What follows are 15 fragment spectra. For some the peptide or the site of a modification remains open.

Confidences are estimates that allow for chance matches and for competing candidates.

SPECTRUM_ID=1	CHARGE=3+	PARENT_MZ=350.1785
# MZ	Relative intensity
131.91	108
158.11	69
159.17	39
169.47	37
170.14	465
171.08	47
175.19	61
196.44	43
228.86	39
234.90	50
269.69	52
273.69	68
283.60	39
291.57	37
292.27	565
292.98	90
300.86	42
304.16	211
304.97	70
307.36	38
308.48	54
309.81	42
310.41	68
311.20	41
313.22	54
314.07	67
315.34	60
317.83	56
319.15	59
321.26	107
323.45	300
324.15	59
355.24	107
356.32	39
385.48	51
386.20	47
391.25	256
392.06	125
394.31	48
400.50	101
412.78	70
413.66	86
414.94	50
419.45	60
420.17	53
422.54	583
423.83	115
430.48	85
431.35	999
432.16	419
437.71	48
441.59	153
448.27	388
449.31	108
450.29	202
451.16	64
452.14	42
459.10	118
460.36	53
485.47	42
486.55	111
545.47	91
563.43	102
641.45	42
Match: RGTK(ac)DGSDK(ac) as its M+1 isotope
Estimated probability: 85%
Lower-ranked matches: (ac)-RGTKDGSDK(ac) as its M+1 isotope, probability 5%
Fragment assignments (first sequence): 448.27 = y_4 | 391.25 = y_3 | 304.16 = y_2 | 449.31 = y_4 13C | 563.43 = y_5 | 430.48 = b_8^2+ | 315.34 = b_3 | 485.47 = b_4

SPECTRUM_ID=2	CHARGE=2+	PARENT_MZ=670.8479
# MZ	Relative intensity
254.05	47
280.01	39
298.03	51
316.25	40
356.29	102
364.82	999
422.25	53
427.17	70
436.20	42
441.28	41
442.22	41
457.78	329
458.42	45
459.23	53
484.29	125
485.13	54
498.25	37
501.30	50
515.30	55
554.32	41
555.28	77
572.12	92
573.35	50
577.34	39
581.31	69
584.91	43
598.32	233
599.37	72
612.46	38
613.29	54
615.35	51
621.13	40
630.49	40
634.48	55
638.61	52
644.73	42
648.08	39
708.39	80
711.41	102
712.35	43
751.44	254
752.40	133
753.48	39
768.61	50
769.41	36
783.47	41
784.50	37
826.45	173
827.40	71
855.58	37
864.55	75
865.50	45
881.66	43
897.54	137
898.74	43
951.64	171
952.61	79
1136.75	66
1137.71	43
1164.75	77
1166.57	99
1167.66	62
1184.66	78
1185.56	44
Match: ATVK(ac)WILET(ph)R as its M+2 isotope
Estimated probability: 95%
Fragment assignments: 598.32 = y_4 | 826.45 = a_7 | 897.54 = y_6 | 356.29 = y_2 | 711.41 = y_5 | 1166.57 = y_8 | 1164.75 = b_9 | 599.37 = y_4 13C | 581.31 = y_4-NH3 | 1167.66 = y_8 13C | 898.74 = y_6 13C | 712.35 = y_5 13C

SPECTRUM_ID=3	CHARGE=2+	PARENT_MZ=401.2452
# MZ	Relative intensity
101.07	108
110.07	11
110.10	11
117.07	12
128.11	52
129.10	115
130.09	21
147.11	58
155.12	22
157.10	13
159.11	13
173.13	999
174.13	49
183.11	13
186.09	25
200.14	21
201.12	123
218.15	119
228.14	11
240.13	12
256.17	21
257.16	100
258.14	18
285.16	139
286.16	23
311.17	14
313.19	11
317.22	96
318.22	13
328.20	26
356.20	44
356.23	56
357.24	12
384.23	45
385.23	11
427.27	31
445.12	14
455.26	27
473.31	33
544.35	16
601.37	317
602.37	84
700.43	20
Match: RK(ac)GVVAAG as its M+2 isotope
Estimated probability: 85%
Fragment assignments: 201.12 = y_3-NH3 | 218.15 = y_3 | 129.10 = a_1 or y_2-H2O | 317.22 = y_4 | 147.11 = y_2 | 356.23 = a_3 | 384.23 = b_3 | 473.31 = y_6 | 200.14 = y_3-H2O | 385.23 = b_3 13C

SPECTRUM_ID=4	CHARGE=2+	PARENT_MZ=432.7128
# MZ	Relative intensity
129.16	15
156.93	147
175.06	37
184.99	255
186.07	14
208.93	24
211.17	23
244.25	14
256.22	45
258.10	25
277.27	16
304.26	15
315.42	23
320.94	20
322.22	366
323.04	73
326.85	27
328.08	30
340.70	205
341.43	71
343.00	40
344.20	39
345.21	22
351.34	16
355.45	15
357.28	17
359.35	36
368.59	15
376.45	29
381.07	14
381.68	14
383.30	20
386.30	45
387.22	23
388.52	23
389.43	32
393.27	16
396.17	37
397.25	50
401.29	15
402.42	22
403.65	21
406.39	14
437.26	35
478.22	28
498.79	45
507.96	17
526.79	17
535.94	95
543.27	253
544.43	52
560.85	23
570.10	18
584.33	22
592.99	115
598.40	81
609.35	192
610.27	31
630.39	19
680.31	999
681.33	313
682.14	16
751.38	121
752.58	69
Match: LAHAHC(cam)R
Estimated probability: 95%
Error: -8.5 ppm
Fragment assignments: 680.31 = y_5 | 322.22 = b_3 | 681.33 = y_5 13C | 184.99 = b_2 | 543.27 = y_4 | 340.70 = y_5^2+ | 751.38 = y_6 | 752.58 = y_6 13C | 544.43 = y_4 13C | 175.06 = y_1 | 393.27 = b_4

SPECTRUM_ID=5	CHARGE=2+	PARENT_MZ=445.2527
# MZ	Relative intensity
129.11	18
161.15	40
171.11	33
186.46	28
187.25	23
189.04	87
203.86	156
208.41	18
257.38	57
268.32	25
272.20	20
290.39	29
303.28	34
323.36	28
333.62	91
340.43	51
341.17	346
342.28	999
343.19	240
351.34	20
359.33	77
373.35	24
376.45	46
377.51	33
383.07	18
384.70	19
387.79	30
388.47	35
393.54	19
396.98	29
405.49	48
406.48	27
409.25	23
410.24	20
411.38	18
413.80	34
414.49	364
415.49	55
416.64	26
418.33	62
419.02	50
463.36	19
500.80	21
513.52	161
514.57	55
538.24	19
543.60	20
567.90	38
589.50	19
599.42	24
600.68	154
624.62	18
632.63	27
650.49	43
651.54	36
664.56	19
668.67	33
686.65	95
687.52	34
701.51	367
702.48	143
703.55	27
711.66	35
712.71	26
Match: GETQLK(ac)K(ac) as its M+2 isotope
Estimated probability: 95%
Fragment assignments: 342.28 = y_2-NH3 or y_5-H2O^2+ | 701.51 = y_5 | 341.17 = y_2-H2O | 600.68 = y_4 | 702.48 = y_5 13C | 189.04 = y_1 | 359.33 = y_2

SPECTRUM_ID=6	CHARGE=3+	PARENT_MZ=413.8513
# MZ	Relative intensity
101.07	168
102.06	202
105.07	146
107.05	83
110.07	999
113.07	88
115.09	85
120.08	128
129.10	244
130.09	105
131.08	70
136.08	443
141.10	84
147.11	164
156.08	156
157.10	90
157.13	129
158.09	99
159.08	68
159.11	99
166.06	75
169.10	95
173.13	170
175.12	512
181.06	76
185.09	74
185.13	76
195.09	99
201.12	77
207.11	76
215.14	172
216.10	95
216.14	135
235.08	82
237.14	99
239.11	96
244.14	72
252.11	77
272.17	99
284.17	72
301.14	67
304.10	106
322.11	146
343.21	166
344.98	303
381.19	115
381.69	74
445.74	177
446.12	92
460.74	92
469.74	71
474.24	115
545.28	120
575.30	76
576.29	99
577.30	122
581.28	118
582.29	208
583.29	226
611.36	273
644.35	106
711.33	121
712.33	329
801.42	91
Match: unknown

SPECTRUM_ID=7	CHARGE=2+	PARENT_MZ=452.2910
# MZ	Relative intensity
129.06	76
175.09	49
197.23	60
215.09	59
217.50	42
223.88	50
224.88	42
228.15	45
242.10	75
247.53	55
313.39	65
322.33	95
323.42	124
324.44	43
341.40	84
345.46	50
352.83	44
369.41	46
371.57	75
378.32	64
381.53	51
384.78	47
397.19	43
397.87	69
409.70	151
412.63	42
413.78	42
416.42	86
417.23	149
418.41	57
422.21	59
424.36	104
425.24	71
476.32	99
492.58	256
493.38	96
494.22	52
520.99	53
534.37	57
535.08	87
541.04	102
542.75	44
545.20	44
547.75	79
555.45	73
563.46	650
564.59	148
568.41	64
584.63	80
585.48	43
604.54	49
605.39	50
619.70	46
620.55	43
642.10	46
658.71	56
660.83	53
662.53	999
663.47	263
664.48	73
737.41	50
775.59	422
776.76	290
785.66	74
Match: KLVM(ox)LKR
Estimated probability: 98%
Error: -6.7 ppm
Fragment assignments: 662.53 = y_5 | 563.46 = y_4 | 775.59 = y_6 | 663.47 = y_5 13C | 564.59 = y_4 13C | 323.42 = b_3-H2O | 416.42 = y_3 | 341.40 = b_3 | 313.39 = a_3

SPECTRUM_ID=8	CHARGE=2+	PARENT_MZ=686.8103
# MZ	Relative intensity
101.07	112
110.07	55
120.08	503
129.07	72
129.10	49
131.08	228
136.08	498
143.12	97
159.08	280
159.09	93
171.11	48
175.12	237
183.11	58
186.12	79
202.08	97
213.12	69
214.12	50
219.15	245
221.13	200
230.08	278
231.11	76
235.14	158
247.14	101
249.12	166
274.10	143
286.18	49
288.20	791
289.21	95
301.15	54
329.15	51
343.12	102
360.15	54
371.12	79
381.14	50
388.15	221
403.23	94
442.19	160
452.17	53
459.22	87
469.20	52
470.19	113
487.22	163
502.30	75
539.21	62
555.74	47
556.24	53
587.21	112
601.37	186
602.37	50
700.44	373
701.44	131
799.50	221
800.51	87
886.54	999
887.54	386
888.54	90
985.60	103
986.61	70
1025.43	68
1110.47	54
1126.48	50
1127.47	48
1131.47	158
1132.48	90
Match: SK(ac)ESVVVNVSDS(ph) as its M+1 isotope
Estimated probability: 99%
Fragment assignments: 700.44 = y_6 | 799.50 = y_7 | 388.15 = y_3 | 601.37 = y_5 | 487.22 = y_4 | 985.60 = y_9 | 186.12 = y_1 | 986.61 = y_9 13C | 301.15 = y_2 | 469.20 = y_4-H2O

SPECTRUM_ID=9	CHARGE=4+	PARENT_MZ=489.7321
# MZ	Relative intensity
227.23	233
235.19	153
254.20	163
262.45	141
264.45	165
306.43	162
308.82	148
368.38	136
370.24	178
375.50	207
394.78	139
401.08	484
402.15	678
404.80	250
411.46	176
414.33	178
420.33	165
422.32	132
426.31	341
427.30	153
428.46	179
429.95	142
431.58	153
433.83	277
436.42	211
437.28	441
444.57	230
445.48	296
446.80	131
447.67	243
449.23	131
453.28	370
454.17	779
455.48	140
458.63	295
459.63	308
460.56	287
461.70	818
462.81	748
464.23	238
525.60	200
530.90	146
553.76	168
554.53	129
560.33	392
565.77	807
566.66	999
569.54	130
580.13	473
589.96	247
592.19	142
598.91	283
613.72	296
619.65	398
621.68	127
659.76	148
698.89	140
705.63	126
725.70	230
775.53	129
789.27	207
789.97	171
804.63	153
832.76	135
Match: PEGK(ac)T(ph)TTSTGALARNSSR
Estimated probability: 45%
Lower-ranked matches: PEGK(ac)TT(ph)TSTGALARNSSR, probability 30%; (ac)-PEGKT(ph)TTSTGALARNSSR, probability 20%
Fragment assignments (first sequence): 565.77 = b_16^3+ | 454.17 = b_4 | 560.33 = y_11^2+ | 464.23 = b_9-H3PO4^2+ | 227.23 = b_2 | 370.24 = b_7-H3PO4^2+ | 804.63 = b_15^2+

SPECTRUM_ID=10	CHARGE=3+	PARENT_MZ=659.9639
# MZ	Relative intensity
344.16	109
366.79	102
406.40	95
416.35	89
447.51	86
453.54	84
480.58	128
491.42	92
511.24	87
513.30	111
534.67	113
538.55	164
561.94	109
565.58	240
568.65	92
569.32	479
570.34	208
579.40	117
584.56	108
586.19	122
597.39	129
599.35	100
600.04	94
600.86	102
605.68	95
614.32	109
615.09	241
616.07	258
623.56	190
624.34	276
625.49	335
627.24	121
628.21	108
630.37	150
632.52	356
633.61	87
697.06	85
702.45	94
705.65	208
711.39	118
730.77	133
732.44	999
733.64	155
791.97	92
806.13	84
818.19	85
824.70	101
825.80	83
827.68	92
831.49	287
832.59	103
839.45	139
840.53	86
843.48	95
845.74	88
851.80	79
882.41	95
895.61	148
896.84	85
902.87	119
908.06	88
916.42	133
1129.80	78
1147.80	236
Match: WRWGM(ox)VPM(ox)AM(ox)T(ph)KSLR
Estimated probability: 45%
Lower-ranked matches: WRWGM(ox)VPM(ox)AM(ox)TKS(ph)LR, probability 40%
Fragment assignments (first sequence): 831.49 = y_6 | 1147.80 = b_9 | 623.56 = y_10^2+ | 697.06 = y_11^2+

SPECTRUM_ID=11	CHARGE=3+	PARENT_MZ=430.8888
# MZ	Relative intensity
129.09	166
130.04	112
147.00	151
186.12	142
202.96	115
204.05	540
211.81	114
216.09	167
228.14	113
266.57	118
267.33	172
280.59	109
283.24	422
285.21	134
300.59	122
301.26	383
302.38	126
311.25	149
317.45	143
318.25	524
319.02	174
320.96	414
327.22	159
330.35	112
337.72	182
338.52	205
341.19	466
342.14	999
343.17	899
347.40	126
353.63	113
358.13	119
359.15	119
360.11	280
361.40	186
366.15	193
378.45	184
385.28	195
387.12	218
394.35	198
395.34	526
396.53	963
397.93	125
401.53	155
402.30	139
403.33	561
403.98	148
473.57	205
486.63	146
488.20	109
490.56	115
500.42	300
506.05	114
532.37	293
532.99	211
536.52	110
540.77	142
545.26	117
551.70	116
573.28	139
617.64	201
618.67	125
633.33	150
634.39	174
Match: none found

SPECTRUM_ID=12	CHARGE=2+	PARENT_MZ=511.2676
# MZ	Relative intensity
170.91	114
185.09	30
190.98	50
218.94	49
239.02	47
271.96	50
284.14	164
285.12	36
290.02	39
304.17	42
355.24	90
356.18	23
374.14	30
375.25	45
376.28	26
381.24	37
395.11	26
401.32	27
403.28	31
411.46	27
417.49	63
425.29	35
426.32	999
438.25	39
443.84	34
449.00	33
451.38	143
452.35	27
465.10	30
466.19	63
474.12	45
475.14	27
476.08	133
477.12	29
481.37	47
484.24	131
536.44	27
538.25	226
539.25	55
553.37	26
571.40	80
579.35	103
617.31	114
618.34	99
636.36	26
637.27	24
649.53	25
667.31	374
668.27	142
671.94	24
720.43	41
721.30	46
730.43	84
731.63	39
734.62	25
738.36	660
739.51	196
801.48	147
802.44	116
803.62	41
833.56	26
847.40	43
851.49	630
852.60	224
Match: K(ac)IAETFRD
Estimated probability: 65%
Lower-ranked matches: (ac)-KIAETFRD, probability 35%
Fragment assignments (first sequence): 426.32 = y_7^2+ | 738.36 = y_6 | 851.49 = y_7 | 667.31 = y_5 | 538.25 = y_4 | 852.60 = y_7 13C | 739.51 = y_6 13C | 284.14 = b_2 | 668.27 = y_5 13C | 484.24 = b_4 | 355.24 = b_3 | 466.19 = b_4-H2O | 539.25 = y_4 13C | 721.30 = y_6-NH3 | 720.43 = y_6-H2O | 356.18 = b_3 13C

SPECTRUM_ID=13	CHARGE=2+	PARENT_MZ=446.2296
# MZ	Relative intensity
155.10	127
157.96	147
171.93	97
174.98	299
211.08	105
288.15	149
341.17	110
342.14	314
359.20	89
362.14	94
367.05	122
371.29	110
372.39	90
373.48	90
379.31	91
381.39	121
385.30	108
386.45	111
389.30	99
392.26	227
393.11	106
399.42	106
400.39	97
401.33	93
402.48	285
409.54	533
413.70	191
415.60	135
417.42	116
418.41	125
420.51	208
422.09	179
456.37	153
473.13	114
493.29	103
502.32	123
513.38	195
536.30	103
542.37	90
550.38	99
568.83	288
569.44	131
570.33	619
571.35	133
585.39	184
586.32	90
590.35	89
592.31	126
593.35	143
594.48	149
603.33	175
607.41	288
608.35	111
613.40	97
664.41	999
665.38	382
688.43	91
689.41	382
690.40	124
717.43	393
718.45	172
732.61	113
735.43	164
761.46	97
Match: EPDFK(ac)GR as its M+1 isotope
Estimated probability: 90%
Fragment assignments: 664.41 = y_5 | 665.38 = y_5 13C | 342.14 = b_3 | 174.98 = y_1 | 381.39 = y_6^2+ | 761.46 = y_6

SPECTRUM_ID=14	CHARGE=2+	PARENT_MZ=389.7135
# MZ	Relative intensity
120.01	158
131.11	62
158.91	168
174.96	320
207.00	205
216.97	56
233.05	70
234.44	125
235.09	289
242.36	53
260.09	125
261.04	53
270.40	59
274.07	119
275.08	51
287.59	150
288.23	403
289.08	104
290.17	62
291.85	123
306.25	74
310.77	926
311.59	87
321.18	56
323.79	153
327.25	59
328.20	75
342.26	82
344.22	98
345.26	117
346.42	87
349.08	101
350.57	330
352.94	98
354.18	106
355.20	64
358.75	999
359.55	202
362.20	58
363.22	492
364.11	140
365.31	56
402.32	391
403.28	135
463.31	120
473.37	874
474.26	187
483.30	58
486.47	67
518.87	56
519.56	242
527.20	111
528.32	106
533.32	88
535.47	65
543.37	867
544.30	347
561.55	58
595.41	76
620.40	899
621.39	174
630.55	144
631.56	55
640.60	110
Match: RM(ox)AGAVR as its M+2 isotope
Estimated probability: 99%
Fragment assignments: 310.77 = y_6^2+ | 620.40 = y_6 | 473.37 = y_5 | 402.32 = y_4 | 174.96 = y_1 | 474.26 = y_5 13C | 621.39 = y_6 13C | 403.28 = y_4 13C | 274.07 = y_2 | 345.26 = y_3 | 328.20 = y_3-NH3 | 327.25 = y_3-H2O

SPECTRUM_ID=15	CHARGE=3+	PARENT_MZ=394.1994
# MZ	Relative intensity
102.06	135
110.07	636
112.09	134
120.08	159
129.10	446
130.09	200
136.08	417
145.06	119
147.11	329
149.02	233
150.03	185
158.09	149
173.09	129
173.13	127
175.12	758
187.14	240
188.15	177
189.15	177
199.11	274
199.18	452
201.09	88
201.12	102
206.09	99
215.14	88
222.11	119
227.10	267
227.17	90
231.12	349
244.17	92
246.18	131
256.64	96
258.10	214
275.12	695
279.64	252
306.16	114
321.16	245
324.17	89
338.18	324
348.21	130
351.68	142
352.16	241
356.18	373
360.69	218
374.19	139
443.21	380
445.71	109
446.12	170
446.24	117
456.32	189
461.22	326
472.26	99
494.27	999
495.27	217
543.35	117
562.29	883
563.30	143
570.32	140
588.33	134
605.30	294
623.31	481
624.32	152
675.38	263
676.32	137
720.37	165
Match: no confident match

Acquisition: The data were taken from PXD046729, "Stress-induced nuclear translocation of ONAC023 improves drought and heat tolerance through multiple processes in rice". The sample originates from Oryza sativa. The study asks how the rice NAC transcription factor ONAC023 is moved into the nucleus under drought and heat stress. Anti-FLAG immunoprecipitation followed by mass spectrometry was done on seedlings of a line overexpressing FLAG-tagged ONAC023 and on wild-type seedlings, after drought or heat stress, in two repeats, to find interacting proteins. Measurements were performed with LTQ Orbitrap Velos as the instrument. Fragment m/z values are accurate only to about 0.5.